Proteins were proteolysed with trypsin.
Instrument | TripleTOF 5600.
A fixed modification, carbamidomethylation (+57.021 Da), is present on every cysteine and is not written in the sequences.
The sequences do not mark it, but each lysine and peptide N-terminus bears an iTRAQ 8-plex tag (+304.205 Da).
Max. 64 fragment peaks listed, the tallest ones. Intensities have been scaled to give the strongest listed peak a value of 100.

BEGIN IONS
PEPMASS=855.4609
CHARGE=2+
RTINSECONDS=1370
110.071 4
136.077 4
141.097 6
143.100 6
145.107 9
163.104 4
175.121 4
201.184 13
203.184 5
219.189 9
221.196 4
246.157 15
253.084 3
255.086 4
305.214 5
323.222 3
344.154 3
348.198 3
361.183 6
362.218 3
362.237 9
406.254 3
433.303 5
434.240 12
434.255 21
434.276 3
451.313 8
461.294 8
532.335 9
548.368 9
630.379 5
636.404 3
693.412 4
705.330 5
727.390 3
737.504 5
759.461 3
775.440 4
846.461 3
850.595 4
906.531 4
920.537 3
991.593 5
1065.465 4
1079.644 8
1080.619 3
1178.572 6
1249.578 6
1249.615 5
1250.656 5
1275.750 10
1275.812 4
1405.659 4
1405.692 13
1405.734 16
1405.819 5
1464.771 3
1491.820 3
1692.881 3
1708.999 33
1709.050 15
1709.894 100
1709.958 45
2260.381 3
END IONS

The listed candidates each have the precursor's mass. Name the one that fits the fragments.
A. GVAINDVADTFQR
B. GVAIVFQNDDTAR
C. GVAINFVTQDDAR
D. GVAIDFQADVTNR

Answer: C
Looking at matched b and y ions, we get 7 for A, 8 for B, 12 for C and 6 for D.

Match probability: 0.99
Peak annotations:
175.12  y1
246.16  y2
361.18  y3
705.33  y6
1178.57  y10
1249.62  y11
362.24  b1
461.29  b2
532.34  b3
759.46  b5
906.53  b6
1464.77  b11
344.15  y3-NH3
433.30  a2
846.46  prec-H2O++
305.21  whole tag